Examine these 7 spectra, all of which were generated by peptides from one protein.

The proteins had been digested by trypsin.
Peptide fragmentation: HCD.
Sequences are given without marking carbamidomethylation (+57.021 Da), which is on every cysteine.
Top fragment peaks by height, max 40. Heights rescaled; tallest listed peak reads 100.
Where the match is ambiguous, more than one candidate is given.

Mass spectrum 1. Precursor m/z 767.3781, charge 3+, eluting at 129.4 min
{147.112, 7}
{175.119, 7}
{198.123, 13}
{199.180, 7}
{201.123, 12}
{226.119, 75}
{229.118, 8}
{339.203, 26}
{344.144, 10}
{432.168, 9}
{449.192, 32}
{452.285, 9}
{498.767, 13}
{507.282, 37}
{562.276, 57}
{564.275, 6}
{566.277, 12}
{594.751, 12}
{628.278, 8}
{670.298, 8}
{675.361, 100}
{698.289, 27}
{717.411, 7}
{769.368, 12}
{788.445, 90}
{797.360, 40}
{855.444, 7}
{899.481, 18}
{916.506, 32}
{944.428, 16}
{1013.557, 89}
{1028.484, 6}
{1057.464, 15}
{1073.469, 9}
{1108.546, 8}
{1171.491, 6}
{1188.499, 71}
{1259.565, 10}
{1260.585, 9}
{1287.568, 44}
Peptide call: MSDLNHVFEDVPQILINCR
Confidence: 99%
Other possibilities: none close
Fragment annotation: 675.361 -> y5, 788.445 -> y6, 1013.557 -> y8, 226.119 -> int. PQ, 1188.499 -> b10, 562.276 -> y4, 1287.568 -> b11, 797.360 -> b7, 507.282 -> y8++, 449.192 -> y3, 916.506 -> y7, 698.289 -> b6, 339.203 -> int. PQI, 899.481 -> y7-NH3, 944.428 -> b8, 198.123 -> int. PQ-CO, 498.767 -> y8-NH3++, 769.368 -> a7, 201.123 -> int. DL-CO, 594.751 -> b10++, 344.144 -> int. EDV, 1259.565 -> a11, 1073.469 -> b9, 452.285 -> int. PQIL, 432.168 -> y3-NH3, 229.118 -> int. DL, 670.298 -> a6, 175.119 -> y1

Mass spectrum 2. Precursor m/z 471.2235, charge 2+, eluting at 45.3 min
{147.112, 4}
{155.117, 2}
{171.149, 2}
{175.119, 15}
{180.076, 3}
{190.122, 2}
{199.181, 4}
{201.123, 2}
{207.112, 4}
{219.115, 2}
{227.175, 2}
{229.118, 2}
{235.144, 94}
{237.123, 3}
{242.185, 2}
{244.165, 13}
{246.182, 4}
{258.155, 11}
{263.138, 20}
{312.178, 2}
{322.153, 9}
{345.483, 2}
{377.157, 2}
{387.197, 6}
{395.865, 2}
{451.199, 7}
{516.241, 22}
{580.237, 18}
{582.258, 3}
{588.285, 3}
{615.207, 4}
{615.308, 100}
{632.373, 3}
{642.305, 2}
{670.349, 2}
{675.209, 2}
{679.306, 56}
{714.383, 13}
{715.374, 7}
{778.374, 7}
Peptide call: YVVEEM[Oxidation]R
Confidence: 99%
Other possibilities: none close
Fragment annotation: 615.308 -> y5-CH4SO, 235.144 -> a2, 679.306 -> y5, 516.241 -> y4-CH4SO, 263.138 -> b2, 580.237 -> y4, 175.119 -> y1, 258.155 -> y2-CH4SO, 322.153 -> y2, 451.199 -> y3, 778.374 -> y6, 387.197 -> y3-CH4SO, 229.118 -> int. VE, 201.123 -> int. VE-CO

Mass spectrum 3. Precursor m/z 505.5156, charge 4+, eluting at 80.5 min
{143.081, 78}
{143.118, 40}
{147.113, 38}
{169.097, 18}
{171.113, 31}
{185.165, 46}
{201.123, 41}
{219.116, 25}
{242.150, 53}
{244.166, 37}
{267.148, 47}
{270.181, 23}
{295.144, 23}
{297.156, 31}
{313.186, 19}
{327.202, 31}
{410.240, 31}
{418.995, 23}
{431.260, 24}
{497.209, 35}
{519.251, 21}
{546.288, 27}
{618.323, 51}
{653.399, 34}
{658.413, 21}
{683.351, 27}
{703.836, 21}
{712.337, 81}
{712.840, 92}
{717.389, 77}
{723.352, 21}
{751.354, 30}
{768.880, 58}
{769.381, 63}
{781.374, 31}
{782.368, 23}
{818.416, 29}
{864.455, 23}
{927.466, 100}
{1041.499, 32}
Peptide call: AAAGIVISASHNPFHDNGIK
Confidence: 99%
Other possibilities: none close
Fragment annotation: 927.466 -> y8, 712.840 -> y13++ iso1, 712.337 -> y13++, 143.081 -> b2, 769.381 -> y14++ iso1, 768.880 -> y14++, 242.150 -> int. AGI, 147.113 -> y1, 818.416 -> y15++, 683.351 -> y6, 546.288 -> y5, 431.260 -> y4, 270.181 -> int. GIV, 313.186 -> int. AAGI

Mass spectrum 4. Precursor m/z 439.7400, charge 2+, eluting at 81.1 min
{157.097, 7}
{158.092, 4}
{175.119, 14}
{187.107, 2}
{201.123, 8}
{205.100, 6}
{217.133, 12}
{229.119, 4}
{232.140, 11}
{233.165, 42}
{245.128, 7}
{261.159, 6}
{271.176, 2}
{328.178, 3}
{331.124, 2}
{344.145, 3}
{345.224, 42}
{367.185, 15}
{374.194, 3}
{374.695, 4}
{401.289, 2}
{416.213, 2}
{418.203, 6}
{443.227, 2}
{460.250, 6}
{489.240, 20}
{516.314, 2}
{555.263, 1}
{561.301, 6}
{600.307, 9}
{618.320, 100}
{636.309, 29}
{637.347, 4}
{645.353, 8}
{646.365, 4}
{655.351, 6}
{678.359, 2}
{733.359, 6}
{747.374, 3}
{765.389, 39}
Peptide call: LFGTDGIR
Confidence: 99%
Other possibilities: none close
Fragment annotation: 618.320 -> y6, 345.224 -> y3, 233.165 -> a2, 765.389 -> y7, 175.119 -> y1, 600.307 -> y6-H2O, 261.159 -> b2, 460.250 -> y4, 561.301 -> y5, 158.092 -> y1-NH3, 747.374 -> y7-H2O, 374.194 -> y7-H2O++, 271.176 -> y2-NH3, 331.124 -> int. GTDG, 443.227 -> y4-NH3

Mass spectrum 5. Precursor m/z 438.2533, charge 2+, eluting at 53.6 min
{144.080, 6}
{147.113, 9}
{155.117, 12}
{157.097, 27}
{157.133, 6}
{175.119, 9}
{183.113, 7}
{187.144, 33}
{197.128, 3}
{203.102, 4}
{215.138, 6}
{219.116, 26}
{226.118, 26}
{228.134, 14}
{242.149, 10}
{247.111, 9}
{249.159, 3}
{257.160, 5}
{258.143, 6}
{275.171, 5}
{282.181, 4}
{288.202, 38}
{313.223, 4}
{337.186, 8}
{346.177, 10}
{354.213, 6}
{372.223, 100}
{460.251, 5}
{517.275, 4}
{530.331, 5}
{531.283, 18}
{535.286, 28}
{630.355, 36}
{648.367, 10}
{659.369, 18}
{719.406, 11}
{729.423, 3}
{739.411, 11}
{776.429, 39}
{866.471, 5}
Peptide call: VGALYPQK
Confidence: 99%
Other possibilities: none close
Fragment annotation: 372.223 -> y3, 776.429 -> y7, 535.286 -> y4, 157.097 -> b2, 226.118 -> int. PQ, 228.134 -> b3, 719.406 -> y6, 242.149 -> int. GAL, 648.367 -> y5, 147.113 -> y1, 354.213 -> y3-H2O, 258.143 -> y2-NH3, 275.171 -> y2, 257.160 -> y2-H2O, 517.275 -> y4-H2O
Likely interfering peptide: M[Oxidation]VVAGDLR, charge 2, m/z 438.73; its peaks: 175.119 -> y1, 247.111 -> b2, 288.202 -> y2, 346.177 -> b3, 460.251 -> y4, 630.355 -> y6, 729.423 -> y7

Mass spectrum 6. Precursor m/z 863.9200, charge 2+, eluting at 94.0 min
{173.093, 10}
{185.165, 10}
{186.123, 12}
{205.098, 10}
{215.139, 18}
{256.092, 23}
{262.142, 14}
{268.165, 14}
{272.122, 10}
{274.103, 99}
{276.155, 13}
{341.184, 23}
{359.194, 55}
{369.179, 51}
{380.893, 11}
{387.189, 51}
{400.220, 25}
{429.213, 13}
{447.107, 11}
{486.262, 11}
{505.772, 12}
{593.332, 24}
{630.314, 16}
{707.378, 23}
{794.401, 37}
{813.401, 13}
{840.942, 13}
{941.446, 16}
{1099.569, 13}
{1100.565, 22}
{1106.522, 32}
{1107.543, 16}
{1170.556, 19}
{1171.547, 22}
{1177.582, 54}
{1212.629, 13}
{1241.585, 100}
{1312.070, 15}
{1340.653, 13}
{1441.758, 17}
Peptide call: GDTLVATQM[Oxidation]SNFGLEK
Confidence: 99%
Other possibilities: none close
Fragment annotation: 1241.585 -> y11, 274.103 -> b3, 359.194 -> a4, 1177.582 -> y11-CH4SO, 387.189 -> b4, 369.179 -> b4-H2O, 794.401 -> y7, 400.220 -> int. VATQ, 593.332 -> y5, 256.092 -> b3-H2O, 707.378 -> y6, 1170.556 -> y10, 215.139 -> int. TL, 941.446 -> y8, 1340.653 -> y12, 276.155 -> y2, 486.262 -> b5, 173.093 -> int. AT, 205.098 -> int. FG

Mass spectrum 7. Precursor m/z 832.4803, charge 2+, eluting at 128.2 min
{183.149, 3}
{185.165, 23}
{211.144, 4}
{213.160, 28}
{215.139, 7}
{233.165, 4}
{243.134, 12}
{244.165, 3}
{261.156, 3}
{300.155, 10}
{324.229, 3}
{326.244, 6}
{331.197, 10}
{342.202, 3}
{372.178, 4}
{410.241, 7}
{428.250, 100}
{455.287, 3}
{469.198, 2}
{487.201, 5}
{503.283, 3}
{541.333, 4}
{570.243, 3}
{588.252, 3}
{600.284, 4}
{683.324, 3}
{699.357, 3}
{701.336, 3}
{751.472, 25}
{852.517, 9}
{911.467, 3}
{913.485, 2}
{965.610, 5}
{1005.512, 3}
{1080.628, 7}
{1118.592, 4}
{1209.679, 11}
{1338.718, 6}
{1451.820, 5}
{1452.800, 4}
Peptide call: LVLEEDLTPLLPPSK
Confidence: 99%
Other possibilities: none close
Fragment annotation: 428.250 -> y4, 213.160 -> b2, 751.472 -> y7, 185.165 -> a2, 243.134 -> int. LE, 1209.679 -> y11, 331.197 -> y3, 852.517 -> y8, 410.241 -> y4-H2O, 215.139 -> int. LT, 1080.628 -> y10, 1338.718 -> y12, 326.244 -> b3, 487.201 -> int. LEED, 965.610 -> y9, 211.144 -> int. PL, 541.333 -> y5, 372.178 -> int. LEE, 699.357 -> b6, 455.287 -> b4, 183.149 -> int. PL-CO, 342.202 -> int. VLE, 324.229 -> int. PLL, 913.485 -> b8

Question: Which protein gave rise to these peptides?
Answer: Phosphoglucosamine mutase (glmM, Q6MLS4, Bdellovibrio bacteriovorus).

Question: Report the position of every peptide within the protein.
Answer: LFGTDGIR (7-14), AAAGIVISASHNPFHDNGIK (100-119), LVLEEDLTPLLPPSK (139-153), VGALYPQK (227-234), GDTLVATQMSNFGLEK (288-303), YVVEEMR (321-327), MSDLNHVFEDVPQILINCR (370-388).

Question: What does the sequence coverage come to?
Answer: Covered residues: 93/457 (20%).